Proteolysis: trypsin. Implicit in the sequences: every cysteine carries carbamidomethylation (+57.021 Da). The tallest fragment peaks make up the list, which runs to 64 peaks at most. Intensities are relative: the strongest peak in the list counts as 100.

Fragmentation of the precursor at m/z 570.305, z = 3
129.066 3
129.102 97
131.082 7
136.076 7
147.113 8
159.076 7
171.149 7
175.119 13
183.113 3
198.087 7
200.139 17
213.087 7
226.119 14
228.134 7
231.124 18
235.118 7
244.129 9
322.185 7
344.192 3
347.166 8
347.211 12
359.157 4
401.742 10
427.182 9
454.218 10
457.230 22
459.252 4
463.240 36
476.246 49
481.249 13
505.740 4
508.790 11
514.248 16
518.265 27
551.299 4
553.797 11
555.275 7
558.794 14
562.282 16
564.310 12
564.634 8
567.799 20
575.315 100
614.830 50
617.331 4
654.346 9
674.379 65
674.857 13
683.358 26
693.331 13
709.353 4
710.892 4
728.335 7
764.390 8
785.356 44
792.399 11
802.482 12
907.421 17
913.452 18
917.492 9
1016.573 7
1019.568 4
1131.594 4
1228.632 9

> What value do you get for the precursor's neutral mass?
The neutral mass is 1707.893 Da, from (m/z − 1.00728) × 3.

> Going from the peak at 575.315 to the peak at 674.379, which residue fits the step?
Observed difference: 99.064. Matching residue: valine (V). Residue mass: 99.068.

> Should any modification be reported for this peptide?
Negative.

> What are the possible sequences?
GSAKHPDVDKVVEATR
Conf.: 0.99

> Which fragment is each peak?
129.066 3 ?
129.102 97 ?
131.082 7 internal SA-CO
136.076 7 ?
147.113 8 ?
159.076 7 internal SA
171.149 7 ?
175.119 13 y1
183.113 3 ?
198.087 7 b3-H2O
200.139 17 internal AK
213.087 7 internal PD
226.119 14 ?
228.134 7 ?
231.124 18 ?
235.118 7 internal HP
244.129 9 internal DK
322.185 7 ?
344.192 3 b4
347.166 8 b7 2+
347.211 12 ?
359.157 4 ?
401.742 10 y7 2+
427.182 9 internal PDVD
454.218 10 b9 2+
457.230 22 ?
459.252 4 y8 2+
463.240 36 b5-H2O
476.246 49 y4
481.249 13 b5
505.740 4 ?
508.790 11 y9 2+
514.248 16 ?
518.265 27 b10 2+
551.299 4 y15 3+
553.797 11 ?
555.275 7 internal PDVDK
558.794 14 b11-H2O 2+
562.282 16 ?
564.310 12 ?
564.634 8 parent-NH3 3+
567.799 20 b11 2+
575.315 100 y5
614.830 50 y11 2+
617.331 4 b12 2+
654.346 9 internal PDVDKV
674.379 65 y6
674.857 13 ?
683.358 26 y12 2+
693.331 13 b7
709.353 4 ?
710.892 4 ?
728.335 7 ?
764.390 8 ?
785.356 44 ?
792.399 11 b8
802.482 12 y7
907.421 17 b9
913.452 18 ?
917.492 9 y8
1016.573 7 y9
1019.568 4 ?
1131.594 4 y10
1228.632 9 ?